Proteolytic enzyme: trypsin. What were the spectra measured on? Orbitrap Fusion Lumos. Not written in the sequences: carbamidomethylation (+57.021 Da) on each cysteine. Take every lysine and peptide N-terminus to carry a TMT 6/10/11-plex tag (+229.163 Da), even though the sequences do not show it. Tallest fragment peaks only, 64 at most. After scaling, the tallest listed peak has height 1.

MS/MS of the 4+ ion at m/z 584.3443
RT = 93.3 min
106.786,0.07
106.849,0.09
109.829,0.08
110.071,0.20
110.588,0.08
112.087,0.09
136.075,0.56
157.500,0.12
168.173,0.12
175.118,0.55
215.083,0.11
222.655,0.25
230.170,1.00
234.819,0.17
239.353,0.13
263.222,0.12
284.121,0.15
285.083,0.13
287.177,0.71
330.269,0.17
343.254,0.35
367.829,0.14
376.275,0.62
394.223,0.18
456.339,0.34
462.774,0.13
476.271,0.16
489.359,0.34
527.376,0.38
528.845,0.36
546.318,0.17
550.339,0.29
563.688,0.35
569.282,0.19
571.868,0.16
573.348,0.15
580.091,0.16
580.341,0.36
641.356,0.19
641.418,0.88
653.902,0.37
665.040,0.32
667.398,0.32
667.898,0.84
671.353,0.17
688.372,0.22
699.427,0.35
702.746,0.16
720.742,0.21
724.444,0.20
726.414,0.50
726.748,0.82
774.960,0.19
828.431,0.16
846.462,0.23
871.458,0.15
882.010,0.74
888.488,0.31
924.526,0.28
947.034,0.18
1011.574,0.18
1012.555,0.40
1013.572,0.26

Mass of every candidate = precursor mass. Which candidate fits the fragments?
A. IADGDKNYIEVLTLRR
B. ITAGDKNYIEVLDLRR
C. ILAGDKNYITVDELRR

Selected: C, ILAGDKNYITVDELRR.

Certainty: very strong
What each peak is: intact tag (230.170) | y4++ (287.177) | immonium Y (136.075) | y1 (175.118) | b3 (527.376) | b6++ (528.845) | prec-NH3++++ 13C (580.341) | b5 (699.427) | b1 (343.254) | b2 (456.339) | b8++ (667.398) | y7 (888.488) | y3++ (222.655) | y5 (688.372) | b15+++ (720.742) | y6++ (394.223) | y5-NH3 (671.353) | prec-NH3++++ (580.091) | y7-NH3 (871.458) | y4 (573.348) | immonium R-NH3 (112.087)